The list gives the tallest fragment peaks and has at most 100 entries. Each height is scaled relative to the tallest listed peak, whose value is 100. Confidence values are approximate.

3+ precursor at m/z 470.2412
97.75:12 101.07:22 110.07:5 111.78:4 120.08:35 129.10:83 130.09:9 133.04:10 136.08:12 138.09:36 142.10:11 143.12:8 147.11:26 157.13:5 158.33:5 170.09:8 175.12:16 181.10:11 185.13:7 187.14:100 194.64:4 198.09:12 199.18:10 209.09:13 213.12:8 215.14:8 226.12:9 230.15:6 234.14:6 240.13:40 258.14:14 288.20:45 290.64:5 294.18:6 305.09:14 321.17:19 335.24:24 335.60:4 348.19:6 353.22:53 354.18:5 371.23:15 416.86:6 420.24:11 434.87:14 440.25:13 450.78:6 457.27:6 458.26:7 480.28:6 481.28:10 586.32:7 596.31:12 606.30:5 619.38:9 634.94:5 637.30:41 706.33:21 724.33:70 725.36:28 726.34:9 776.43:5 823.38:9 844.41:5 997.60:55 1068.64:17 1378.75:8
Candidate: [+57.0215]-VTISQVSGC[+57.0215]VSSK
Confidence in the match: 0.70
Observed mass: 1407.702 Da
Interpreted peaks: 101.07 = immonium Q, 129.10 = a1, 130.09 = y1-NH3, 133.04 = immonium C(cam), 147.11 = y1, 187.14 = internal TI-CO, 215.14 = internal TI, 230.15 = a2, 234.14 = y2, 240.13 = b2-H2O, 258.14 = b2, 290.64 = y5²⁺, 305.09 = internal SGC[+57.0215], 321.17 = y3, 353.22 = b3-H2O, 371.23 = b3, 420.24 = y4, 440.25 = b4-H2O, 458.26 = b4, 586.32 = b5, 637.30 = y6, 724.33 = y7, 823.38 = y8

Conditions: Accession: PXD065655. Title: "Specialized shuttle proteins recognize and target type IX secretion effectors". The sample was prepared from Flavobacterium johnsoniae. Sample details: strain: CJ1827 (streptomycin-resistant derivative of ATCC 17061); material: cell lysate; medium: Casitone Yeast Extract (CYE); extract: anti-GFP co-immunoprecipitation after DSSO cross-linking. Proteolytic enzyme: trypsin. MS instrument: Q Exactive Plus. Processing: isotope clusters collapsed and converted to charge 1; other peaks left as measured.